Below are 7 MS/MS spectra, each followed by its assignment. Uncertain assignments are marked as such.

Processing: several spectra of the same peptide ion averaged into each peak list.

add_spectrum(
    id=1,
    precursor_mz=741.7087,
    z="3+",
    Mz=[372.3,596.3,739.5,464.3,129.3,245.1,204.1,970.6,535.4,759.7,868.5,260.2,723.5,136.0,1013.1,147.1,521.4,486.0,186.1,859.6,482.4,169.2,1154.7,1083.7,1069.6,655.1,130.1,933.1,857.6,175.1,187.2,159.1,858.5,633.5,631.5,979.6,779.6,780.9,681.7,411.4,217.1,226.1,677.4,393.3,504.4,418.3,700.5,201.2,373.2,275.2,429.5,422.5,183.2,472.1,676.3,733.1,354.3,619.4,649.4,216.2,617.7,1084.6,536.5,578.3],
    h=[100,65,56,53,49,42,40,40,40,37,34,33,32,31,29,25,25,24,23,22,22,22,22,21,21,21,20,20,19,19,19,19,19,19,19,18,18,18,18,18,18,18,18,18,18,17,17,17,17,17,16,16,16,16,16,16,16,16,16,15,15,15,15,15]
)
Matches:
* VC(+57.02)N(+0.98)GKPVTIVASQEGFYPAGK (99%)
Theoretical neutral mass: 2222.1042 Da
Intensity explained: 44%
Bonds covered: 12 of 20
Annotated peaks:
m/z 372.3: y4+
m/z 739.5: y7+
m/z 129.3: y1-H2O+
m/z 204.1: y2+
m/z 970.6: b9+
m/z 535.4: y5+
m/z 868.5: y8+
m/z 260.2: b2+
m/z 136.0: imm(Y)
m/z 147.1: y1+
m/z 486.0: b9++
m/z 186.1: y2-H2O+
m/z 1154.7: y11+
m/z 1083.7: y10+
m/z 1069.6: b10+
m/z 857.6: b8+
m/z 979.6: y9-NH3+
m/z 373.2: y4+ iso1
m/z 275.2: y3+
m/z 429.5: b8++
m/z 354.3: y4-H2O+
m/z 1084.6: y10+ iso1
m/z 536.5: y5+ iso1

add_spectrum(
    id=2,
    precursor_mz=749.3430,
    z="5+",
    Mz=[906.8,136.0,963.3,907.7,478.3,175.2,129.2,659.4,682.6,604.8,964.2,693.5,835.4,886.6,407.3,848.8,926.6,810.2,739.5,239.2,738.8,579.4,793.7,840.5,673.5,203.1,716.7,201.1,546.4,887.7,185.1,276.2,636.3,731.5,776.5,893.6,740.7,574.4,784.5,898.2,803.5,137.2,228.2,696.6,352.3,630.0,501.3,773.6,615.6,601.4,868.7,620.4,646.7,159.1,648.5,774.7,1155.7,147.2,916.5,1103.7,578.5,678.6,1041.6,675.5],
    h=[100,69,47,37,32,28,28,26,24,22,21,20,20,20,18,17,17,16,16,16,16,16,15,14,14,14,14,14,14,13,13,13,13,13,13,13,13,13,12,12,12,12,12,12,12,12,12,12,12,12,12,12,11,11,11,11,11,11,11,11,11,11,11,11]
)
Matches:
* THLGHLLNPGDHALGYDLYGAN(+0.98)LNDDDM(+15.99)NTAMTR (55%)
* THLGHLLNPGDHALGYDLYGANLN(+0.98)DDDM(+15.99)NTAMTR (40%)
Same sequence; the site is what is uncertain.
Annotated peaks, assuming the first:
m/z 906.8: b17++
m/z 136.0: imm(Y)
m/z 963.3: b18++
m/z 478.3: y4+
m/z 175.2: y1+
m/z 659.4: b6+
m/z 682.6: b13++
m/z 693.5: y6+
m/z 886.6: b8+
m/z 407.3: y3+
m/z 239.2: b2+
m/z 579.4: y5+
m/z 840.5: y7+
m/z 546.4: b5+
m/z 887.7: b8+ iso1
m/z 276.2: y2+
m/z 352.3: b3+
m/z 1155.7: b11+
m/z 578.5: b11++

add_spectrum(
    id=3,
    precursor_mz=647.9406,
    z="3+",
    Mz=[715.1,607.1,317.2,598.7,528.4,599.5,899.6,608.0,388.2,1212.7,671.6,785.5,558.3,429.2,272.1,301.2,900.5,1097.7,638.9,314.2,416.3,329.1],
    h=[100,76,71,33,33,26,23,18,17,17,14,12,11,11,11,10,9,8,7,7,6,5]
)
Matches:
* SGGDVS(+79.97)EDSEDEKPLAAR (30%)
* SGGDVSEDS(+79.97)EDEKPLAAR (25%)
Same sequence; the site is what is uncertain.
Annotated peaks, assuming the first:
m/z 715.1: y13-H3PO4++
m/z 607.1: y11-H2O++
m/z 317.2: y3+ or b4+
m/z 899.6: y8+ or y16++
m/z 388.2: a5+
m/z 1212.7: y11-H2O+
m/z 671.6: y12-H2O++
m/z 558.3: y10++
m/z 1097.7: y10-H2O+
m/z 416.3: b5+

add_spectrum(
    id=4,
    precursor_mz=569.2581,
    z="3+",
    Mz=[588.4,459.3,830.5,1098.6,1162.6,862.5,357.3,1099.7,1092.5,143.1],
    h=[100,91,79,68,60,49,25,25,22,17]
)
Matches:
* SAN(+0.98)AAQANM(+15.99)ELEFHR (40%)
* SANAAQAN(+0.98)M(+15.99)ELEFHR (30%)
* SANAAQ(+0.98)ANM(+15.99)ELEFHR (15%)
Same sequence; the site is what is uncertain.
Annotated peaks, assuming the first:
m/z 588.4: y4+
m/z 459.3: y3+
m/z 830.5: y6+
m/z 1162.6: y9+

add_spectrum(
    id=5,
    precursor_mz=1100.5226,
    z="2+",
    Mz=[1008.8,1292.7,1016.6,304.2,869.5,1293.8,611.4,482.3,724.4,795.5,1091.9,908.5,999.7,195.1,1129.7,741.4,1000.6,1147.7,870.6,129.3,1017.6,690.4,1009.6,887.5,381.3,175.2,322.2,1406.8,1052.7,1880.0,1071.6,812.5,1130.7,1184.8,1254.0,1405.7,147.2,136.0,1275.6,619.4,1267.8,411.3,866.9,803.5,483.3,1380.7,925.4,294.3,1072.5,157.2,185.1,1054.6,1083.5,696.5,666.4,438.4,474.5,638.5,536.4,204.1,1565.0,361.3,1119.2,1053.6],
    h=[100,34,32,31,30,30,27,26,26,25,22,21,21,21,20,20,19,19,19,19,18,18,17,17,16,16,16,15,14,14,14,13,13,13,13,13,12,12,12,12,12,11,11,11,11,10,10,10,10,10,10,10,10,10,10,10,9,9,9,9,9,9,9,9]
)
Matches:
* SPHGSEAEIYLFGAC(+57.02)VTSFK (99%)
Theoretical neutral mass: 2199.0307 Da
Intensity explained: 62%
Bonds covered: 14 of 19
Annotated peaks:
m/z 1008.8: y18++
m/z 1292.7: y11+
m/z 1016.6: y9+
m/z 304.2: b3-H2O+
m/z 869.5: y8+
m/z 1293.8: y11+ iso1
m/z 482.3: y4+
m/z 724.4: y6-NH3+
m/z 795.5: b8+ or y7-NH3+
m/z 1091.9: parent-H2O++
m/z 908.5: b9+
m/z 999.7: y18-H2O++ or y9-NH3+
m/z 1129.7: y10+
m/z 741.4: y6+
m/z 870.6: y8+ iso1
m/z 1017.6: y9+ iso1
m/z 381.3: y3+
m/z 322.2: b3+
m/z 1071.6: b10+
m/z 812.5: y7+
m/z 1130.7: y10+ iso1
m/z 1405.7: y12+
m/z 147.2: y1+
m/z 803.5: y14++
m/z 483.3: y4+ iso1
m/z 294.3: y2+ or a3+
m/z 1072.5: b10+ iso1
m/z 157.2: a2+
m/z 185.1: b2+
m/z 666.4: b7+
m/z 438.4: a5+
m/z 536.4: b10++
m/z 361.3: b4-H2O+

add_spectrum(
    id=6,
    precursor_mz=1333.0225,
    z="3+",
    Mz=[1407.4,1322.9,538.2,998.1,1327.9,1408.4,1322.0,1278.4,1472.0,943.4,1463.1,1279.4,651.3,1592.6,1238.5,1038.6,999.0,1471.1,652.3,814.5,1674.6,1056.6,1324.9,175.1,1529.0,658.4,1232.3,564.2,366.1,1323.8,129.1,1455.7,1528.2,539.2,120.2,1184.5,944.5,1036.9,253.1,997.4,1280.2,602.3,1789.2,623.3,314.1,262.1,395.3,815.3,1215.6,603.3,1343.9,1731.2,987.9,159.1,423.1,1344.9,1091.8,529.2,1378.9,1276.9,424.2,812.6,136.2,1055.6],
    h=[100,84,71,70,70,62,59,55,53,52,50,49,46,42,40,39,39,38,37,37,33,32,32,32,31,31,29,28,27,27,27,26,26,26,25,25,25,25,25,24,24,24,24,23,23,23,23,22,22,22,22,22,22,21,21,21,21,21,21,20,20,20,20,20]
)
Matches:
* TALHDLYELQGLSPWYDN(+0.98)LC(+57.02)RPVTDLLPIIASGVR (99%)
Theoretical neutral mass: 3996.0455 Da
Intensity explained: 47%
Bonds covered: 17 of 34
Annotated peaks:
m/z 1407.4: y25++
m/z 1322.9: b22++
m/z 538.2: b5+
m/z 998.1: y18++
m/z 1322.0: y23++
m/z 1278.4: y22++
m/z 943.4: b8+
m/z 651.3: b6+
m/z 1592.6: y28++
m/z 1038.6: y10+
m/z 1471.1: y26++ or b25-H2O++
m/z 814.5: b7+
m/z 1056.6: b9+
m/z 175.1: y1+
m/z 539.2: b5+ iso1
m/z 1184.5: b10+
m/z 602.3: y6+
m/z 623.3: a6+
m/z 314.1: y3-NH3+
m/z 815.3: b7+ iso1
m/z 159.1: imm(W)
m/z 423.1: b4+
m/z 529.2: b9++
m/z 1378.9: y24++
m/z 812.6: y8+
m/z 1055.6: y19++

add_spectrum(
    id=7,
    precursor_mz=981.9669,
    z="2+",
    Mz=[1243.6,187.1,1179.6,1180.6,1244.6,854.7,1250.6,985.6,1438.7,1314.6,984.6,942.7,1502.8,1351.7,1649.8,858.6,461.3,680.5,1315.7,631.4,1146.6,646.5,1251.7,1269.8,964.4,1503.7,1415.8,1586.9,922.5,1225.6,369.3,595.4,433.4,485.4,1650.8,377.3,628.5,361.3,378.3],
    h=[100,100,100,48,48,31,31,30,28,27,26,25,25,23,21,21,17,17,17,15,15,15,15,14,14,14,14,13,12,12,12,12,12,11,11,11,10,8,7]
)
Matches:
* TIVFSTAPSHNTM(+15.99)YSYK (99%)
Theoretical neutral mass: 1961.9193 Da
Intensity explained: 47%
Bonds covered: 7 of 16
Annotated peaks:
m/z 1243.6: y10+
m/z 187.1: a2+
m/z 1244.6: y10+ iso1
m/z 1314.6: y11+
m/z 1502.8: y13+
m/z 1649.8: y14+
m/z 461.3: b4+
m/z 1315.7: y11+ iso1
m/z 631.4: b6-H2O+
m/z 1146.6: y9+
m/z 1503.7: y13+ iso1
m/z 1415.8: y12+
m/z 922.5: y7+
m/z 1225.6: y10-H2O+
m/z 433.4: a4+
m/z 1650.8: y14+ iso1

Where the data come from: Source species: Zea mays. Dissociation method: HCD. Fragment tolerance: 0.5 m/z.